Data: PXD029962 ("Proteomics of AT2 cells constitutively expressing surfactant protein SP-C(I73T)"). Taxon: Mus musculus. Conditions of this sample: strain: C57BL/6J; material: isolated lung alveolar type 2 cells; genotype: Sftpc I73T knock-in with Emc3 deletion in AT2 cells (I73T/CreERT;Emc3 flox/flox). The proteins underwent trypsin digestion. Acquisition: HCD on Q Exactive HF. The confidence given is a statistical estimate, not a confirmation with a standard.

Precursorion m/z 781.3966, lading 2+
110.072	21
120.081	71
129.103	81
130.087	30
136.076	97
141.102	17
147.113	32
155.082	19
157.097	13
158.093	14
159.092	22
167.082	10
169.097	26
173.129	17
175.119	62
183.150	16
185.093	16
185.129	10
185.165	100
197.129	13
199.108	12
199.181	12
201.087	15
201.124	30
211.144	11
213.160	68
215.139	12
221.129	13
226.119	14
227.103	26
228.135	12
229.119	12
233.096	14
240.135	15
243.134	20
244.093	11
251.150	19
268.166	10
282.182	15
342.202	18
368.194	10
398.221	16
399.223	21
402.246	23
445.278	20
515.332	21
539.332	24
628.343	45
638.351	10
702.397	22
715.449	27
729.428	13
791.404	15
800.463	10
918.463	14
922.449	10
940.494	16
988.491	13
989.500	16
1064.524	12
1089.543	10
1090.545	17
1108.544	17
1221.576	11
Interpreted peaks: y_1 = 147.113, y_4 = 445.278, y_9 = 988.491, y_10 = 1089.543, b_2 = 213.160, b_3 = 342.202, y_1-H2O = 129.103, y_1-NH3 = 130.087, a_2 = 185.165
Sequences that fit:
  VLEMTADDLENALK, strong, 85%
PTMs: none
Formula: C66H112N16O25S
Calculated mass: 1560.7705 Da
Cleavages seen: 6 of 13
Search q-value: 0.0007
Measured neutral mass: 1560.779 Da
Termini: one end was not made by the enzyme